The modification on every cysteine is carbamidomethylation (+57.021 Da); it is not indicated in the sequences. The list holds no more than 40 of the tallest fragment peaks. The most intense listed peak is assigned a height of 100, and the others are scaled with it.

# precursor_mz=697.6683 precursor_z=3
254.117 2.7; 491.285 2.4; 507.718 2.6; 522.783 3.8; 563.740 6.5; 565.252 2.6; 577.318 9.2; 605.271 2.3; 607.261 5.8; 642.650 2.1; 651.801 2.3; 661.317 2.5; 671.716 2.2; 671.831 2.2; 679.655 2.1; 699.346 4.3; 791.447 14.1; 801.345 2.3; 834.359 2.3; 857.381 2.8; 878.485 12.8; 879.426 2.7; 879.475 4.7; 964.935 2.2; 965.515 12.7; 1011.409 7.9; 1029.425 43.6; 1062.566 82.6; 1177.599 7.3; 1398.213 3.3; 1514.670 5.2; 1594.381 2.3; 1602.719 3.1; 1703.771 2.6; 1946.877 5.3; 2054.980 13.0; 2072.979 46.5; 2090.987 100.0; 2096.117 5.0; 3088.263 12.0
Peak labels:
577.318 → y5
791.447 → y6
878.485 → y7
965.515 → y8
1062.566 → y9
1177.599 → y10
661.317 → y12++
857.381 → b7
1029.425 → b9
563.740 → b10++
607.261 → b11++
1514.670 → b13
801.345 → b14++
522.783 → y9-H2O++
1011.409 → b9-H2O
2090.987 → prec
Best hit: EFHLNESGDPSSK(hib)STEIK (fairly high)
Calculated monoisotopic mass: 2089.9804 Da | Precursor mass error: +1.3 ppm | Explained intensity: 71% | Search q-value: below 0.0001 | Precursor neutral mass: 2089.983 Da | Order not fixed by the main ion series: E1-E6, T15-K18

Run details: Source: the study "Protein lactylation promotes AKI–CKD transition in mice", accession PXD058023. The sample material stems from Mus musculus. The sample: material: kidney. Proteins were cut into peptides with trypsin. Run on timsTOF Pro. These are deconvoluted peaks, so an ion of higher charge, the precursor included, can appear at its 1+ m/z.